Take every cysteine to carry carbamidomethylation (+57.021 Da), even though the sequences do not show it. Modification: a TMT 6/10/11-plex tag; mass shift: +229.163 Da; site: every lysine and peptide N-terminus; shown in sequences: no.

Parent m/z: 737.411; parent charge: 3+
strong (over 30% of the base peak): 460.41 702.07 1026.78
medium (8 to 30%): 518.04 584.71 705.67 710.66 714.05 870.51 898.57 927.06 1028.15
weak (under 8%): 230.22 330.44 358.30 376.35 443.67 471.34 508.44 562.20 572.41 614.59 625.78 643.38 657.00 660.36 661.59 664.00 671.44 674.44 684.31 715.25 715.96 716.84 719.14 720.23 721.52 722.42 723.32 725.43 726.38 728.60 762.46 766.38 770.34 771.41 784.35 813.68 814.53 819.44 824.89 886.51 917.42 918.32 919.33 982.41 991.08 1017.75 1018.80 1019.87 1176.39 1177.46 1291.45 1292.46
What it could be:
  QILSLNYDDSTAAGRK | 0.99
Chemical formula: C90[13C]8H162N24[15N]2O31 | Monoisotopic mass: 2209.2108 Da | Matched intensity: 32% | Bond coverage: 10 of 15 | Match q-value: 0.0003
Assigned peaks:
376.35  y1
660.36  y4
460.41  y7²⁺
518.04  y8²⁺
657.00  y10²⁺
714.05  y11²⁺
870.51  y14²⁺
927.06  y15²⁺
471.34  b2
584.71  b3
671.44  b4
898.57  b6
572.41  y3-NH3
705.67  y11-NH3²⁺

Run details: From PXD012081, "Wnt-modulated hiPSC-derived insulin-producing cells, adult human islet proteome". The specimen is from Homo sapiens. Sample conditions: run type: fraction series; material: hiPSC-derived pancreatic endocrine cells and adult pancreatic islets (mixed in TMT pool); extract: basic pH reversed-phase peptide fraction. Digestion was done with trypsin. Instrument = Orbitrap Fusion; fragmentation = CID. MS2 resolution: low (0.5 m/z tolerance).